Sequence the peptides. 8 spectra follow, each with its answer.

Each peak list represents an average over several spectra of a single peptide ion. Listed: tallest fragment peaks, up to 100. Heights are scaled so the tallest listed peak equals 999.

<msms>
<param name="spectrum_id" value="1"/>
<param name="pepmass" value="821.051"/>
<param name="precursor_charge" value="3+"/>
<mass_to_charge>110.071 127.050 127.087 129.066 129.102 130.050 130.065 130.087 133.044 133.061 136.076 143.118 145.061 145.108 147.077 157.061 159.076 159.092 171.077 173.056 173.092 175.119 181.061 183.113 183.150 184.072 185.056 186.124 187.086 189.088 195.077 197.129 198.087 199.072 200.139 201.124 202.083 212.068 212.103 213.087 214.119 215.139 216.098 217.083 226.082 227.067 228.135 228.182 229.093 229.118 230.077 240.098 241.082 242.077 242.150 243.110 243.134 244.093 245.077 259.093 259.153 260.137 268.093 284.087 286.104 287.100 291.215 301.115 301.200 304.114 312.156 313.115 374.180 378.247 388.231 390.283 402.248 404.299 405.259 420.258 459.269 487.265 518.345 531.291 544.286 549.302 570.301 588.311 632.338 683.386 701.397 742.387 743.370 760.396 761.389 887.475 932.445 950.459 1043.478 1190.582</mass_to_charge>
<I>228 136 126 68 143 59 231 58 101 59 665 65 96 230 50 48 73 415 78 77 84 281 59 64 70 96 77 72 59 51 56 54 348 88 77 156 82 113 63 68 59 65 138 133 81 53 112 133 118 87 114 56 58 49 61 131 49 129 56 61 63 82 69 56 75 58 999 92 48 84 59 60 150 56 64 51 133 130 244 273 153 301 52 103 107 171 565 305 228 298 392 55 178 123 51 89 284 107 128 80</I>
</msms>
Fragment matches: 291.215 -> y1, 420.258 -> y2, 549.302 -> y3, 260.137 -> b1, 374.180 -> b2, 487.265 -> b3, 588.311 -> b4, 701.397 -> b5, 887.475 -> b6, 1190.582 -> b9, 402.248 -> y2-H2O, 531.291 -> y3-H2O, 632.338 -> y4-H3PO4, 760.396 -> y5-H3PO4, 932.445 -> y7-H3PO4, 570.301 -> b4-H2O, 683.386 -> b5-H2O, 459.269 -> a3, 286.104 -> internal-TSD-H2O, 301.115 -> internal-QGD, 304.114 -> internal-TSD, 159.092 -> imm. W, 145.108 -> cleaved tag, 761.389 -> y5-H3PO4 13C
Peptide call: (itraq4)-DNLTLWTSDLQGDQT(ph)EEK(itraq4)
Certainty: fairly high
Runners-up: (itraq4)-DNLTLWTS(ph)DLQGDQTEEK(itraq4) - very low; (itraq4)-DNLTLWT(ph)SDLQGDQTEEK(itraq4) - very low
The doubt is over which residue is modified.
Elemental formula: C96[13C]6H162N25[15N]2O41P | Backbone bonds with an ion: 10 of 17

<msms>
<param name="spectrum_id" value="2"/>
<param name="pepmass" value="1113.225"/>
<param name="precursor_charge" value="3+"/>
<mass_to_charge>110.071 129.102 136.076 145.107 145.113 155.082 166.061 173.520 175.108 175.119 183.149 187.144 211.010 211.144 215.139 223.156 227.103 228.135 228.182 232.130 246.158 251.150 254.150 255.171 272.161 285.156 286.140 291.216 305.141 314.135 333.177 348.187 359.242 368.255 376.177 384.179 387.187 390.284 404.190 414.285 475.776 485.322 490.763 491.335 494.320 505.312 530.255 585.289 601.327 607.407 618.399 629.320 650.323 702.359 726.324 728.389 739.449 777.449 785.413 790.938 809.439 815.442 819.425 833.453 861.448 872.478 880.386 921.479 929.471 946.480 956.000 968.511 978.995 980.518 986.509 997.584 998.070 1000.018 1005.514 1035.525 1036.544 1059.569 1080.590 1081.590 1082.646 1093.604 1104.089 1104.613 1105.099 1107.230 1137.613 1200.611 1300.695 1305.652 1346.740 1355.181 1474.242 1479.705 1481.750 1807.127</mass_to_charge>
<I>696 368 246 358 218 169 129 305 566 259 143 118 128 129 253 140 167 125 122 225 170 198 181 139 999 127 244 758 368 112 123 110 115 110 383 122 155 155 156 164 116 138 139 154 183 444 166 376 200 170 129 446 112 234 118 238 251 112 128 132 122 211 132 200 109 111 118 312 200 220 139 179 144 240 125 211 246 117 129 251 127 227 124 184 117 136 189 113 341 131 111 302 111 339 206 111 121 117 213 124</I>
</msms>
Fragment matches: 291.216 -> y1, 390.284 -> y2, 491.335 -> y3, 739.449 -> y5, 968.511 -> y7, 921.479 -> y14++, 978.995 -> y15++, 1035.525 -> y16++, 1305.652 -> y22++, 1355.181 -> y23++, 1481.750 -> y26++, 305.141 -> b1, 376.177 -> b2, 530.255 -> b4, 629.320 -> b5, 728.389 -> b6, 785.413 -> b7, 348.187 -> a2, 601.327 -> a5, 1107.230 -> p-H2O+++, 254.150 -> internal-PGV, 145.107 -> cleaved tag
Peptide call: (itraq4)-C(cam)APGVVGPAEADIDFDIIRNDNDTFTVK(itraq4)
Certainty: high
Runners-up: n/a
Elemental formula: C140[13C]6H229N37[15N]2O48S | Backbone bonds with an ion: 14 of 27

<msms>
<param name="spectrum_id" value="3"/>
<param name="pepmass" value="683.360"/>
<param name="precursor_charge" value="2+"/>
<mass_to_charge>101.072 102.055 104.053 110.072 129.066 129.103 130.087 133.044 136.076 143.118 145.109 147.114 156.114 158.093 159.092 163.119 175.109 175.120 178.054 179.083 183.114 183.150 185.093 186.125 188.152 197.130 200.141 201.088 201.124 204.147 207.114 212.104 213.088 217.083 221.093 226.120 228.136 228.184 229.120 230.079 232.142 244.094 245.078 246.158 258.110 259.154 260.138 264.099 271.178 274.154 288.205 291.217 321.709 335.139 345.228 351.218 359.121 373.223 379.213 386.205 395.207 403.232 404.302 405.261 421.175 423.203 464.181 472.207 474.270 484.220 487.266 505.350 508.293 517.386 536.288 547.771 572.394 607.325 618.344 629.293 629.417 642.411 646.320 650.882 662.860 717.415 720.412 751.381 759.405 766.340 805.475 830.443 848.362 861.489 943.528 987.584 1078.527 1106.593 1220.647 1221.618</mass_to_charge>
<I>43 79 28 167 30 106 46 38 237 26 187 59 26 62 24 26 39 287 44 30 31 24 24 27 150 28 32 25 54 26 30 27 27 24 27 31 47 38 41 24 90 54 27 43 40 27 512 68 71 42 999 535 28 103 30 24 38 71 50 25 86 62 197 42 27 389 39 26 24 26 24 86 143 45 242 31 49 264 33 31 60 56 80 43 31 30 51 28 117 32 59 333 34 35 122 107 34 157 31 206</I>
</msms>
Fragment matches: 175.120 -> y1, 288.205 -> y2, 403.232 -> y3, 646.320 -> y5, 759.405 -> y6, 830.443 -> y7, 943.528 -> y8, 1106.593 -> y9, 260.138 -> b1, 423.203 -> b2, 536.288 -> b3, 607.325 -> b4, 720.412 -> b5, 1078.527 -> b8, 158.093 -> y1-NH3, 271.178 -> y2-NH3, 386.205 -> y3-NH3, 629.293 -> y5-NH3, 232.142 -> a1, 395.207 -> a2, 508.293 -> a3, 200.141 -> internal-LN-CO, 201.124 -> internal-DL-CO, 217.083 -> internal-ED-CO, 228.136 -> internal-LN, 229.120 -> internal-DL, 244.094 -> internal-NE, 245.078 -> internal-ED, 359.121 -> internal-NED, 472.207 -> internal-LNED, 102.055 -> imm. E, 136.076 -> imm. Y, 145.109 -> cleaved tag
Peptide call: (itraq4)-DYLALNEDLR
Certainty: high
Runners-up: n/a
Elemental formula: C57[13C]3H96N15[15N]O20 | Backbone bonds with an ion: 8 of 9

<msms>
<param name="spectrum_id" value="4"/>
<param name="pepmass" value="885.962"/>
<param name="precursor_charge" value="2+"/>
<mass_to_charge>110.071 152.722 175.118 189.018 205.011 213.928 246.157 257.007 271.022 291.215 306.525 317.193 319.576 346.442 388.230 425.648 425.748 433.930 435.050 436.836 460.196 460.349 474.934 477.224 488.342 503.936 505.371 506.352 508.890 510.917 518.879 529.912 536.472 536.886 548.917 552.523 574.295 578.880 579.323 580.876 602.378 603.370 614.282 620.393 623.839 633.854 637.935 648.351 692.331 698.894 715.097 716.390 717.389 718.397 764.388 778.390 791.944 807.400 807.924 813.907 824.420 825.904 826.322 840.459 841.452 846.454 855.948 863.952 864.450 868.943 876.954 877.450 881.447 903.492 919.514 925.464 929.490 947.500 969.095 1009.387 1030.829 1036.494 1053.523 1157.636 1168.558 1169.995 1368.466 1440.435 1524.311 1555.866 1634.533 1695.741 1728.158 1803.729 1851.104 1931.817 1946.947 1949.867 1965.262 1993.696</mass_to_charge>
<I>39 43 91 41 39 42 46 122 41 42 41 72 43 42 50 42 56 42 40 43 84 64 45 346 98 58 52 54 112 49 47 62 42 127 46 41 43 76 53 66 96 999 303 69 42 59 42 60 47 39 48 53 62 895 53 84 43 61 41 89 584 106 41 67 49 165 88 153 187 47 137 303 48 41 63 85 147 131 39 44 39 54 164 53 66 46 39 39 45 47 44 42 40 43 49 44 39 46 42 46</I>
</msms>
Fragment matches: 175.118 -> y1, 246.157 -> y2, 317.193 -> y3, 477.224 -> y4, 614.282 -> y5, 824.420 -> y7, 925.464 -> y8, 1053.523 -> y9, 1168.558 -> y10, 778.390 -> y12++, 488.342 -> b2, 603.370 -> b3, 718.397 -> b4, 846.454 -> b5, 947.500 -> b6, 1157.636 -> b8, 579.323 -> b8++, 460.196 -> y4-NH3, 1036.494 -> y9-NH3, 929.490 -> b6-H2O, 460.349 -> a2, 919.514 -> a6, 876.954 -> p-H2O++, 877.450 -> p-NH3++, 388.230 -> internal-K(itraq4)D, 110.071 -> imm. H
Peptide call: (itraq4)-AK(itraq4)DDQTPLHC(cam)AAR
Certainty: high
Runners-up: n/a
Elemental formula: C68[13C]6H123N23[15N]2O23S | Backbone bonds with an ion: 11 of 12

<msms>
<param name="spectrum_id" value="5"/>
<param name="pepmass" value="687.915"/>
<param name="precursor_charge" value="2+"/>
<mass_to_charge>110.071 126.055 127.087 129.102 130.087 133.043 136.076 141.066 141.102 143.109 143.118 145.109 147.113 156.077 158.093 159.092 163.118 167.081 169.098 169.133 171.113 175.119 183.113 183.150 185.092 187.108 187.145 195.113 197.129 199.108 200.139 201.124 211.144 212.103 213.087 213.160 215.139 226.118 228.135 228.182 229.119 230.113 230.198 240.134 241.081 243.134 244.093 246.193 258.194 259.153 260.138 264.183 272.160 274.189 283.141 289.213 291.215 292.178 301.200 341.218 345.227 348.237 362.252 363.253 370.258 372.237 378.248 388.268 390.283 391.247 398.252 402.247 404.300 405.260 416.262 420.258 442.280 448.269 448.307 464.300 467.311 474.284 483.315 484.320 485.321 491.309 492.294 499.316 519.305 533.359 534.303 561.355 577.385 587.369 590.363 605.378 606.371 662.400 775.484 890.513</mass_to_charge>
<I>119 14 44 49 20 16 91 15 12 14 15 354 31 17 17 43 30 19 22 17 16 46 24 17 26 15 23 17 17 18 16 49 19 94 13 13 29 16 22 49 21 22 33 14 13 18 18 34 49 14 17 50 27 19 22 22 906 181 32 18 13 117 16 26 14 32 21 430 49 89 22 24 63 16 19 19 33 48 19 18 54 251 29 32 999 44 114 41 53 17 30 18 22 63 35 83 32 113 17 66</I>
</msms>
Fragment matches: 291.215 -> y1, 388.268 -> y2, 485.321 -> y3, 292.178 -> b1, 391.247 -> b2, 492.294 -> b3, 605.378 -> b4, 662.400 -> b5, 775.484 -> b6, 890.513 -> b7, 274.189 -> y1-NH3, 370.258 -> y2-H2O, 467.311 -> y3-H2O, 474.284 -> b3-H2O, 587.369 -> b4-H2O, 264.183 -> a1, 363.253 -> a2, 464.300 -> a3, 577.385 -> a4, 143.118 -> internal-LG-CO, 171.113 -> internal-LG, 183.113 -> internal-VT-H2O, 185.092 -> internal-DP-CO, 187.145 -> internal-TL-CO, 195.113 -> internal-PP, 197.129 -> internal-TL-H2O, 201.124 -> internal-VT, 213.087 -> internal-DP, 215.139 -> internal-TL, 229.119 -> internal-ID, 272.160 -> internal-TLG, 145.109 -> cleaved tag, 606.371 -> b4 13C
Peptide call: (itraq4)-FVTLGIDPPK(itraq4)
Certainty: high
Runners-up: n/a
Elemental formula: C60[13C]6H107N13[15N]2O16 | Backbone bonds with an ion: 9 of 9

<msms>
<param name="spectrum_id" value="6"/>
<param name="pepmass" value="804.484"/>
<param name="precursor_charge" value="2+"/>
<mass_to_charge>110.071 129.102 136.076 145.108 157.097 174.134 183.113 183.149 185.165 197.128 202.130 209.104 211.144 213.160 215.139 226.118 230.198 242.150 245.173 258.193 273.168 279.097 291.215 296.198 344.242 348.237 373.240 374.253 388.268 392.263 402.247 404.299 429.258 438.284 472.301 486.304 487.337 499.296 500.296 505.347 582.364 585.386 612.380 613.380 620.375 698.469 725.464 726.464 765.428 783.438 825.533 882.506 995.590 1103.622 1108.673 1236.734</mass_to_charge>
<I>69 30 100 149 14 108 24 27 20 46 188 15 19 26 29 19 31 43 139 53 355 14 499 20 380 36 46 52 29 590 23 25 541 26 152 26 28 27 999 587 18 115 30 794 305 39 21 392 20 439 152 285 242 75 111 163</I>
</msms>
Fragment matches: 291.215 -> y1, 392.263 -> y2, 505.347 -> y3, 620.375 -> y4, 783.438 -> y5, 882.506 -> y6, 995.590 -> y7, 1108.673 -> y8, 1236.734 -> y10, 202.130 -> b1, 273.168 -> b2, 429.258 -> b4, 500.296 -> b5, 613.380 -> b6, 726.464 -> b7, 825.533 -> b8, 1103.622 -> b10, 374.253 -> y2-H2O, 487.337 -> y3-H2O, 765.428 -> y5-H2O, 174.134 -> a1, 245.173 -> a2, 344.242 -> a3, 472.301 -> a5, 585.386 -> a6, 698.469 -> a7, 129.102 -> internal-VG-CO, 157.097 -> internal-VG, 185.165 -> internal-LV-CO, 197.128 -> internal-IT-H2O, 213.160 -> internal-LV, 215.139 -> internal-IT, 242.150 -> internal-GAL, 279.097 -> internal-YD, 136.076 -> imm. Y, 145.108 -> cleaved tag
Peptide call: (itraq4)-GAVGALLVYDITK(itraq4)
Certainty: high
Runners-up: n/a
Elemental formula: C69[13C]6H126N16[15N]2O20 | Backbone bonds with an ion: 12 of 12

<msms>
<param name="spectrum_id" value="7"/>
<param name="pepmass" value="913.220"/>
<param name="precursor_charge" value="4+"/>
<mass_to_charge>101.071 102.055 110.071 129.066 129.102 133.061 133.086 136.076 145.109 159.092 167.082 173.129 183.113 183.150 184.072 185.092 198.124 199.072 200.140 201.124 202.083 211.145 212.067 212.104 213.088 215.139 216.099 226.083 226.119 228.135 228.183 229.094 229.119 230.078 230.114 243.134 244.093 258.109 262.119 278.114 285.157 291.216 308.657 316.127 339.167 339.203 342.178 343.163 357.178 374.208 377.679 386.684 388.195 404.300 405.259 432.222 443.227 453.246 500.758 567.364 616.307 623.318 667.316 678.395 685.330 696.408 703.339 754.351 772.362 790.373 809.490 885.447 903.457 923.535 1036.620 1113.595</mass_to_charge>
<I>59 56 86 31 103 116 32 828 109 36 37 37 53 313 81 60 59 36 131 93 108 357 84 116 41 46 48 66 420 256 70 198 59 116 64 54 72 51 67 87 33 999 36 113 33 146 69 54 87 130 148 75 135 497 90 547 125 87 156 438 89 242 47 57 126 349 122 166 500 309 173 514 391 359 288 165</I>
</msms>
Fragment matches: 291.216 -> y1, 404.300 -> y2, 567.364 -> y3, 696.408 -> y4, 809.490 -> y5, 923.535 -> y6, 1036.620 -> y7, 432.222 -> b3, 616.307 -> b5, 703.339 -> b6, 790.373 -> b7, 903.457 -> b8, 1113.595 -> b10, 678.395 -> y4-H2O, 685.330 -> b6-H2O, 772.362 -> b7-H2O, 885.447 -> b8-H2O, 167.082 -> internal-PS-H2O, 173.129 -> internal-SL-CO, 183.113 -> internal-SL-H2O, 183.150 -> internal-LP-CO, 184.072 -> internal-NS-H2O, 185.092 -> internal-PS, 198.124 -> internal-PQ-CO, 200.140 -> internal-IN-CO, 201.124 -> internal-SL, 202.083 -> internal-NS, 211.145 -> internal-LP, 215.139 -> internal-LE-CO, 226.119 -> internal-PQ, 228.135 -> internal-IN, 229.094 -> internal-NN, 229.119 -> internal-DI, 230.078 -> internal-ND, 243.134 -> internal-LE, 316.127 -> internal-NSN, 339.167 -> internal-NLE-H2O, 339.203 -> internal-PQI, 343.163 -> internal-NDI, 357.178 -> internal-NLE, 374.208 -> internal-PLY, 443.227 -> internal-QINS, 453.246 -> internal-PQIN, 101.071 -> imm. Q, 102.055 -> imm. E, 136.076 -> imm. Y, 145.109 -> cleaved tag
Peptide call: (itraq4)-DTAPSSSLPLYPQINSNNNNNDIINLEYIK(itraq4)
Certainty: fairly high
Runners-up: n/a
Elemental formula: C154[13C]6H253N41[15N]2O54 | Backbone bonds with an ion: 13 of 29

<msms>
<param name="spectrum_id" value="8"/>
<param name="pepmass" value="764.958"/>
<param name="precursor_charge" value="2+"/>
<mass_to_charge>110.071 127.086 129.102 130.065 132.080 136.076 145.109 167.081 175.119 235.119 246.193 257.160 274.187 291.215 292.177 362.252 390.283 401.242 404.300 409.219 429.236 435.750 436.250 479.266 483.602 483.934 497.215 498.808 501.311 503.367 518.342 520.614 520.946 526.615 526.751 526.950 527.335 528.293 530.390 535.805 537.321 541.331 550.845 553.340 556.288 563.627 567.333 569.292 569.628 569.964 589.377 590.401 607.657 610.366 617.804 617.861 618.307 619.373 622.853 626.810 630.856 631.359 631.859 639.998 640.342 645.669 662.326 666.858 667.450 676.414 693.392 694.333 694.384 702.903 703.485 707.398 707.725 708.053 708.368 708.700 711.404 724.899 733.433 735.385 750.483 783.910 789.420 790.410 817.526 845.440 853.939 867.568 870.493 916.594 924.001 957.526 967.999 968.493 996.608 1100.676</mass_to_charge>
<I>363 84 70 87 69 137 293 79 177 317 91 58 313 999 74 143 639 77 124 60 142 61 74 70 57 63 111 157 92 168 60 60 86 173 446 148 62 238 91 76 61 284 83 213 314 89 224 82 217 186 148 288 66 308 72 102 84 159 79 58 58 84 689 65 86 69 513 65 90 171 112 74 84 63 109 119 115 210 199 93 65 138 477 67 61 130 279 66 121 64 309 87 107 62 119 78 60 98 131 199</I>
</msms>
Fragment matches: 291.215 -> y1, 390.283 -> y2, 503.367 -> y3, 590.401 -> y4, 703.485 -> y5, 817.526 -> y6, 916.594 -> y7, 1100.676 -> y9, 550.845 -> y9++, 619.373 -> y10++, 292.177 -> b1, 429.236 -> b2, 274.187 -> y1-NH3, 610.366 -> y10-H2O++, 694.384 -> b5-H2O, 401.242 -> a2, 110.071 -> imm. H, 145.109 -> cleaved tag
Peptide call: (itraq4)-FHPSVNLSIVK(itraq4)
Certainty: high
Runners-up: n/a
Elemental formula: C66[13C]6H117N17[15N]2O17 | Backbone bonds with an ion: 9 of 10

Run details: The sample analysed here came from Plasmodium falciparum. Spectra were acquired by HCD fragmentation.